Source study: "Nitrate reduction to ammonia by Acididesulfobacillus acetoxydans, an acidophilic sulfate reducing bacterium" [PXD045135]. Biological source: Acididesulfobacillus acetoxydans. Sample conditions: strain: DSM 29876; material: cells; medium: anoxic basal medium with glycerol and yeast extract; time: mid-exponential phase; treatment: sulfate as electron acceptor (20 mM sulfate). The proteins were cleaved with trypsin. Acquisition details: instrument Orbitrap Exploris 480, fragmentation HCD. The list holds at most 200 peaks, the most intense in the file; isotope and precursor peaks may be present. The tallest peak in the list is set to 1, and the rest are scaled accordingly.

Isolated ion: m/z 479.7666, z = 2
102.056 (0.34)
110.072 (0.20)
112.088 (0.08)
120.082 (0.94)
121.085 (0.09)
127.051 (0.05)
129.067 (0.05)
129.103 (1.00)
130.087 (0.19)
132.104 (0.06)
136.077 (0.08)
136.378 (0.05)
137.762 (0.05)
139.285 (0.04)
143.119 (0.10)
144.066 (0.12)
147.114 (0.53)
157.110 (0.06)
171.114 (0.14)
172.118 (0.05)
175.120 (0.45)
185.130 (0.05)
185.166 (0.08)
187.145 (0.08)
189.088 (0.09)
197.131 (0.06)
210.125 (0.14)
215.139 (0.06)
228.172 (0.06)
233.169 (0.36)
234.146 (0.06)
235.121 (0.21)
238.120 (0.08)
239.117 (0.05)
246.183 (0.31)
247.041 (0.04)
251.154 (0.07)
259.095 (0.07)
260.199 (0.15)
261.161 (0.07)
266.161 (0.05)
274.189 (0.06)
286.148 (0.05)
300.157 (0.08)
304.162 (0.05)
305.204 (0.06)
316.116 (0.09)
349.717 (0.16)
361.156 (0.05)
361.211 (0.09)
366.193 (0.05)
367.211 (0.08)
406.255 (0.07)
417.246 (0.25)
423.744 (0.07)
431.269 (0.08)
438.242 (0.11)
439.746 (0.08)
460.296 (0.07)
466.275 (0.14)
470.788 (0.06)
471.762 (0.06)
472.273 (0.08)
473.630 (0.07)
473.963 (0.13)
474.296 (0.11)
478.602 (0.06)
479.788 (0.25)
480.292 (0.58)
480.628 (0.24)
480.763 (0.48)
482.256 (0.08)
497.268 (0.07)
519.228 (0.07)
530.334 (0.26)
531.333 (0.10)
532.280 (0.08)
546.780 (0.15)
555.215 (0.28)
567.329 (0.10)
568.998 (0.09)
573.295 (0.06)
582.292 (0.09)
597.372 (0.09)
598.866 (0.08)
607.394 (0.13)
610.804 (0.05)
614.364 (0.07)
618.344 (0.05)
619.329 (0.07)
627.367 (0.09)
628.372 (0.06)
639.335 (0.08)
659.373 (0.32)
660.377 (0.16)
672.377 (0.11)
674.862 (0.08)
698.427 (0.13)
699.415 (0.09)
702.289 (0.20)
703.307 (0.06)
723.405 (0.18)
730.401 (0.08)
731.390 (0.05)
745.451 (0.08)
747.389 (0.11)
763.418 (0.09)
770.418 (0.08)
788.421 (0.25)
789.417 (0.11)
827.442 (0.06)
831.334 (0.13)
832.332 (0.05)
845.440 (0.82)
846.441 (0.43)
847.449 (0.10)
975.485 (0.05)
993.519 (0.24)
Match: LGEEIIER
Reliability: 99%
Other possibilities: none close
Modifications: none; Molecular formula: C41H71N11O15; Precursor error: +5.8 ppm; Explained intensity: 25%; Bond coverage: 7 of 7; Protein: Cyclic pyranopterin phosphate synthase (DEACI_0403, A0A8S0XAG3); Taxon: Acididesulfobacillus acetoxydans
Identified fragments:
- 102.06: imm. E
- 112.09: imm. R-NH3
- 143.12: a2
- 157.11: y1-H2O
- 171.11: b2
- 175.12: y1
- 286.15: y2-H2O
- 300.16: b3
- 304.16: y2
- 316.12: internal GEE
- 417.25: y3
- 530.33: y4
- 531.33: y4 iso1
- 659.37: y5
- 660.38: y5 iso1
- 770.42: y6-H2O
- 788.42: y6
- 827.44: y7-H2O
- 845.44: y7
- 846.44: y7 iso1
- 847.45: y7 iso2